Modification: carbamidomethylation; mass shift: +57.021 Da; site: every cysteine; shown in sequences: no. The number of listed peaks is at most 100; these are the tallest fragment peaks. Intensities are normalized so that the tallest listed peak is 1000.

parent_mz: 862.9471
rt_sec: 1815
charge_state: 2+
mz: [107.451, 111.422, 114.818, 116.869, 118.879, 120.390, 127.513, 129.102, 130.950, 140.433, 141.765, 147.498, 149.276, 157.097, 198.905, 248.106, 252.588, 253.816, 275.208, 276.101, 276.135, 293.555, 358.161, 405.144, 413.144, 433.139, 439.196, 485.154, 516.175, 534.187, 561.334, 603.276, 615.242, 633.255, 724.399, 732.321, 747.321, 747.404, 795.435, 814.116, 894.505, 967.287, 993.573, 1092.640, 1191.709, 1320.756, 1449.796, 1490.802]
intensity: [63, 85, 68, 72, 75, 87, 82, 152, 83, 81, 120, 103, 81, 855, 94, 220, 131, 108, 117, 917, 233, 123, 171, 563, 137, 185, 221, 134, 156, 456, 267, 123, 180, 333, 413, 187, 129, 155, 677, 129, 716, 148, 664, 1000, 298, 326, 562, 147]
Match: [+43.0058]-TMEEVVVVAYGTQKK
Reliability: very low
Measured neutral mass: 1723.880 Da
Peak assignments: 275.208 = y2 | 561.334 = y5 | 724.399 = y6 | 795.435 = y7 | 894.505 = y8 | 993.573 = y9 | 1092.640 = y10 | 1191.709 = y11 | 1320.756 = y12 | 1449.796 = y13 | 276.101 = b2 | 405.144 = b3 | 534.187 = b4 | 633.255 = b5 | 732.321 = b6 | 129.102 = y1-H2O | 516.175 = b4-H2O | 615.242 = b5-H2O | 248.106 = a2 | 358.161 = int EEV

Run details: Sample: Prevotella intermedia ATCC 25611 = DSM 20706. Conditions of this sample: strain: ATCC 25611; medium: brain-heart infusion and tryptic soy broth with hemin, vitamin K and cysteine; time: 24 h growth. The proteins underwent trypsin digestion. Note that the instrument was Orbitrap Fusion Lumos.